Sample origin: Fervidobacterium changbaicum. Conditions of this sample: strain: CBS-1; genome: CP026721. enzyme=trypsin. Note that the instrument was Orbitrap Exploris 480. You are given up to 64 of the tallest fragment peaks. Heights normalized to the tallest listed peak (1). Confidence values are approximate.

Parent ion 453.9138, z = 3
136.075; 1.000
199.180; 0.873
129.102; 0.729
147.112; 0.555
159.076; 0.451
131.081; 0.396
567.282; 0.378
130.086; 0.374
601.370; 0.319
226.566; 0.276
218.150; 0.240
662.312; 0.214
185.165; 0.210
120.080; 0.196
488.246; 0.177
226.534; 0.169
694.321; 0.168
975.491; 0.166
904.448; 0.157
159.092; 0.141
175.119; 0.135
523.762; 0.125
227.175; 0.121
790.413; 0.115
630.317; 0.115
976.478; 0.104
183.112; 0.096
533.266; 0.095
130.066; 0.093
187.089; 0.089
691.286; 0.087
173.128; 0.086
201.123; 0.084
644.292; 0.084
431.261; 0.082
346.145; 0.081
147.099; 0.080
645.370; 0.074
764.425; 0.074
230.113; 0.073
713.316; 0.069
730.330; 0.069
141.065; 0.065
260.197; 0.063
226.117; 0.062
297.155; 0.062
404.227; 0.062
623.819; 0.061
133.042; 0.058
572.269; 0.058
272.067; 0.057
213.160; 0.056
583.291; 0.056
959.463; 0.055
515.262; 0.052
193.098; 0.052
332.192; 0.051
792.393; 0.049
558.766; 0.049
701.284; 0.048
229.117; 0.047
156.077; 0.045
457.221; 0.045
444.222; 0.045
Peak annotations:
147.112: y1
218.150: y2
404.227: y3
533.266: y4
662.312: y5
790.413: y6
904.448: y7
975.491: y8
488.246: y8++
523.762: y9++
567.282: y10++
623.819: y11++
227.175: b2
129.102: y1-H2O
130.086: y1-NH3
201.123: y2-NH3
515.262: y4-H2O
644.292: y5-H2O
444.222: y7-NH3++
558.766: y10-NH3++
199.180: a2
230.113: SAA internal
159.092: immonium W
Best candidate: LISAANKEEWAK, almost certain, 99%
PTMs: none; Theoretical neutral mass: 1358.7194 Da; Mass error: +0.1 ppm; Explained intensity: 48%; Bonds covered: 11 of 11; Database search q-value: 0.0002; Protein match: 4Fe-4S dicluster domain-containing protein (CBS1_01710, A0ABX5QQC3)